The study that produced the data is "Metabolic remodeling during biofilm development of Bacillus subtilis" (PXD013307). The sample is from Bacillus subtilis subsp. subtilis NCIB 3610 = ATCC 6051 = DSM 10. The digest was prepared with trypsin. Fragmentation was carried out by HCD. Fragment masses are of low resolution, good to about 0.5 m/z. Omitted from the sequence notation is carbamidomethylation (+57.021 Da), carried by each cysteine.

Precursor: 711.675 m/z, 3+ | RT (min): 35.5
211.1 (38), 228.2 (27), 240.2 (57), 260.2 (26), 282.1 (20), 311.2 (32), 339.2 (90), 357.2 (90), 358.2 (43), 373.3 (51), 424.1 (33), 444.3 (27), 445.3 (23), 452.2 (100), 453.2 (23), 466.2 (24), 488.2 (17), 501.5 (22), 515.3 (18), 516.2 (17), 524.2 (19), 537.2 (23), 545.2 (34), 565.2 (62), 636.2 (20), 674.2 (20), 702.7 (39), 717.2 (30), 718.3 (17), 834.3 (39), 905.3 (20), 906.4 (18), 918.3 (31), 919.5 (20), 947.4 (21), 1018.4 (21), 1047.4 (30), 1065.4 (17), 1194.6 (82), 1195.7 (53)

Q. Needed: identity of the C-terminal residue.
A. The residue is arginine (R).

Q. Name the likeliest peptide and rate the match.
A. YTHYAPTAPLAICEGSPER (firm, 99%)

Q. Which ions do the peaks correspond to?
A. 488.2 y4; 537.2 a4; 545.2 y5; 565.2 b4; 636.2 b5; 674.2 y6; 834.3 y7 or b7; 905.3 b8; 947.4 y8; 1018.4 y9

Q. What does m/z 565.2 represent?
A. The peak at m/z 565.2 belongs to b4, i.e. the first 4 residues (YTHY), charge 1+.

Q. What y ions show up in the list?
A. y4, y5, y6, y8 and y9.

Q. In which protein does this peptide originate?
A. Threonylcarbamoyl-AMP synthase (ywlC, P39153), residues 237 to 255.

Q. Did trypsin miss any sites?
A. No.